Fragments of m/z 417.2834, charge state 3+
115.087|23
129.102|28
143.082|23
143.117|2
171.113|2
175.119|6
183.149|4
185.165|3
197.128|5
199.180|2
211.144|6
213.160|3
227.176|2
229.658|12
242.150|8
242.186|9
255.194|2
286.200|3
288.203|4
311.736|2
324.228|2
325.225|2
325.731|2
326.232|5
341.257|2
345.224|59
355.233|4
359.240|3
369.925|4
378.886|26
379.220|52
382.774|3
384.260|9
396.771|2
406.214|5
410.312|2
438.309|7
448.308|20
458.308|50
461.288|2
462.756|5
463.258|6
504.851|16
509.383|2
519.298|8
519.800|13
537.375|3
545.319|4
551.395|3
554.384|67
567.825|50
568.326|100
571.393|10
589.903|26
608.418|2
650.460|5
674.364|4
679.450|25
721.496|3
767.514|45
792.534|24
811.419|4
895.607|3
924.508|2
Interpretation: AAVLKPVLLGLR
Estimated probability: 99%
Mods: none; Formula: C59H108N16O13; Calculated mass: 1248.8282 Da; Precursor mass error: +0.2 ppm; Explained intensity: 58%; Backbone bonds with an ion: 10 of 11; Neutral mass: 1248.828 Da
Assigned peaks:
a2 115.087
b2 143.082
internal AV-CO 143.117
internal AV 171.113
y1 175.119
internal VL-CO 185.165
internal PV 197.128
internal LL-CO 199.180
internal VL 213.160
internal LL 227.176
y4(2+) 229.658
b3 242.150
internal LK 242.186
y5(2+) 286.200
y2 288.203
internal KPV 325.225
internal VLK 341.257
y3 345.224
b4 355.233
y10(3+) 369.925
y7(2+) 384.260
b8(2+) 396.771
internal VLKP 438.309
y8(2+) 448.308
y4 458.308
y9(2+) 504.851
y10(2+) 554.384
y5 571.393
y11(2+) 589.903
b7 679.450
y7 767.514
b8 792.534
y8 895.607

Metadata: The sample: run type: standard. Fragmentation = HCD. These are synthetic peptides, not a digest.